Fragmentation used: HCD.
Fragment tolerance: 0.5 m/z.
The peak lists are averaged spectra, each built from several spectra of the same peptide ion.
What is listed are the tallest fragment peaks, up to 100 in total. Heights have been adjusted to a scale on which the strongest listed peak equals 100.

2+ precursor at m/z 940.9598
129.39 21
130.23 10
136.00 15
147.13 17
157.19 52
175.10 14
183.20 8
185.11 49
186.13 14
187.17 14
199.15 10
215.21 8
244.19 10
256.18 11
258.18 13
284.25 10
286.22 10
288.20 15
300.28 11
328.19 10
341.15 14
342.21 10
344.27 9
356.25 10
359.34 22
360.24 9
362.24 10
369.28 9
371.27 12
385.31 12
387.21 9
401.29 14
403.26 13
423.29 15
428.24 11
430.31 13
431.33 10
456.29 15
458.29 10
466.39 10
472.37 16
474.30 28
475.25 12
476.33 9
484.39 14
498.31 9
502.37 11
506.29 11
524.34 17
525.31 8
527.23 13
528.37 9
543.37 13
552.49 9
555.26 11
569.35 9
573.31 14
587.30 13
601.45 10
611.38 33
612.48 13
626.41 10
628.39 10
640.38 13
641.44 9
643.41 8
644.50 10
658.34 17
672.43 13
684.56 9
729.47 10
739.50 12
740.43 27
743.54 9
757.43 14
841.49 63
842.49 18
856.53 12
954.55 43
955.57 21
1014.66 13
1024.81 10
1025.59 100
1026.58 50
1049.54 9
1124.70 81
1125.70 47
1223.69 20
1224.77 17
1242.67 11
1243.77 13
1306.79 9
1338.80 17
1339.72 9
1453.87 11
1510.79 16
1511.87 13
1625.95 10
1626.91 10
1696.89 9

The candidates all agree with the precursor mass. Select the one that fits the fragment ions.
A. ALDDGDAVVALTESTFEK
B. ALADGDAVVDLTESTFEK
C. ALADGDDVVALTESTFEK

The answer is C.

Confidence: near certain, 99%
Ion assignments:
- y(1), 147.13
- a(2), 157.19
- b(2), 185.11
- b(3), 256.18
- y(2)-18, 258.18
- b(4), 371.27
- y(3), 423.29
- b(5), 428.24
- y(4)-18, 506.29
- y(4), 524.34
- b(6), 543.37
- y(5), 611.38
- y(5) M+1, 612.48
- b(7)-18, 640.38
- b(7), 658.34
- a(8), 729.47
- y(6), 740.43
- b(8), 757.43
- y(7), 841.49
- y(7) M+1, 842.49
- b(9), 856.53
- y(8), 954.55
- y(8) M+1, 955.57
- y(9), 1025.59
- y(9) M+1, 1026.58
- y(10), 1124.70
- y(10) M+1, 1125.70
- y(11), 1223.69
- y(11) M+1, 1224.77
- a(13), 1242.67
- y(12), 1338.80
- y(13), 1453.87
- y(14), 1510.79
- y(14) M+1, 1511.87
- y(15), 1625.95
- y(15) M+1, 1626.91
- y(16), 1696.89